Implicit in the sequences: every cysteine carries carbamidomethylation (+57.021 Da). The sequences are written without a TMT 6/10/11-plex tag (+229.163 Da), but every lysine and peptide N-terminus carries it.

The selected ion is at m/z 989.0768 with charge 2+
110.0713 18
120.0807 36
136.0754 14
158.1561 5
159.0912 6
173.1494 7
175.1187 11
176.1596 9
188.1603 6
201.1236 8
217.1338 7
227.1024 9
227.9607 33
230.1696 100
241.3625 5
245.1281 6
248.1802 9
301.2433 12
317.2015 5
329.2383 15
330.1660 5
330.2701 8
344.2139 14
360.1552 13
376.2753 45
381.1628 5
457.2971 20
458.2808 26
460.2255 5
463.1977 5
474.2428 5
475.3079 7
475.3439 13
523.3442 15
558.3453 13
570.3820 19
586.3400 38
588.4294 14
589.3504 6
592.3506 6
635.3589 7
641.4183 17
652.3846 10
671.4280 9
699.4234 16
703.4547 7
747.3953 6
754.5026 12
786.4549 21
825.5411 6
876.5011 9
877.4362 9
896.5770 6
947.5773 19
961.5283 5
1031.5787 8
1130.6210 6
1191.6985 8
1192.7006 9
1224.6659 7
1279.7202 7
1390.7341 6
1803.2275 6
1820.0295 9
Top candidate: VEQISPFPFDLVK - 0.99
Modifications: only the fixed ones
Calculated monoisotopic mass: 1976.1388 Da
Error: +0.1 ppm
Explained intensity: 50%
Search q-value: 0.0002
Source protein: 2-oxoglutarate dehydrogenase, mitochondrial (Ogdh1, A8JNU6)
Residues: 922-934
Observed mass: 1976.139 Da
Order not fixed by the main ion series: P6-F7, P8-F9
Peaks accounted for:
imm(F) 120.0807
tag ion 230.1696
a1+ 301.2433
b1+ 329.2383
int(PFD) 360.1552
y1+ 376.2753
b2+ 458.2808
y2+ 475.3439
a3+ 558.3453
b3+ 586.3400
y3+ 588.4294
a4+ 671.4280
b4+ 699.4234
y4+ 703.4547
b5+ 786.4549
y6+ 947.5773
y8+ 1191.6985
y8+ iso1 1192.7006

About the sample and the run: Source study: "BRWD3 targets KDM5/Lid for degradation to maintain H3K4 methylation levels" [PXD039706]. Source organism: Drosophila melanogaster. The study asks how the Cul4-DDB1 substrate receptor BRWD3 controls H3K4 methylation in Drosophila. Anti-HA immunoprecipitates from embryos expressing BRWD3-HA and from Oregon-R control embryos (three biological replicates each) were TMT-labelled, pooled and analysed together to find BRWD3 interactors. The enzyme used for digestion was trypsin. Acquired on Orbitrap Fusion with HCD.